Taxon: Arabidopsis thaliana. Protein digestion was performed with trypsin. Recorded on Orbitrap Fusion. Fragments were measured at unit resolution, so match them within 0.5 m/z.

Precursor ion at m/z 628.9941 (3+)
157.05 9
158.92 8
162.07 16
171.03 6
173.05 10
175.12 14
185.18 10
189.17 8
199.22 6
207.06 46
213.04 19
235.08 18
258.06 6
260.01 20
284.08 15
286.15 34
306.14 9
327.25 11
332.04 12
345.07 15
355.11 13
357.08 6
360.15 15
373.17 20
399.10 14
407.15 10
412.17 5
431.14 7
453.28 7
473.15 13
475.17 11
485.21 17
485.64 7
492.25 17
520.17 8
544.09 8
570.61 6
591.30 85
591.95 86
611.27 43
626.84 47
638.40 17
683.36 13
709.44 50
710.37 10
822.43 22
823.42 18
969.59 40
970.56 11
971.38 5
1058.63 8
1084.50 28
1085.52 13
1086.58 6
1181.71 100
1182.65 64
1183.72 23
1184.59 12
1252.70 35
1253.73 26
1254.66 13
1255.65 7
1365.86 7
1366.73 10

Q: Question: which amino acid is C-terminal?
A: It is arginine (R).

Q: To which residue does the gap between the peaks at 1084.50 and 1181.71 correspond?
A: Gap 97.21: proline (P), residue mass 97.05.

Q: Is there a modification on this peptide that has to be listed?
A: Yes, the peptide bears carbamidomethylation on K13.

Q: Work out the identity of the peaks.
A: 175.12 is y1 +R, 306.14 is y2 +M, 453.28 is y3 +F, 638.40 is y4 +K[Carbamidomethyl], 709.44 is y5 +A, 822.43 is y6 +L, 969.59 is y7 +F, 1084.50 is y8 +D, 1181.71 is y9 +P, 591.30 is y9 2+, 1252.70 is y10 +A, 626.84 is y10 2+, 1365.86 is y11 +I, 683.36 is y11 2+, 235.08 is b2 +FS, 407.15 is b4 +DG, 520.17 is b5 +L, 207.06 is a2, 492.25 is a5, 710.37 is y5 iso1, 970.56 is y7 iso1, 1085.52 is y8 iso1, 1182.65 is y9 iso1, 1253.73 is y10 iso1

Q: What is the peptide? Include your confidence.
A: FSDGLIAPDFLAK[Carbamidomethyl]FMR - 90%

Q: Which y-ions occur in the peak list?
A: y1, y2, y3, y4, y5, y6, y7, y8, y9, y10 and y11.

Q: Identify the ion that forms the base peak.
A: You are looking at y9 at m/z 1181.71, which corresponds to the last 9 residues (PDFLAKFMR), charge 1+.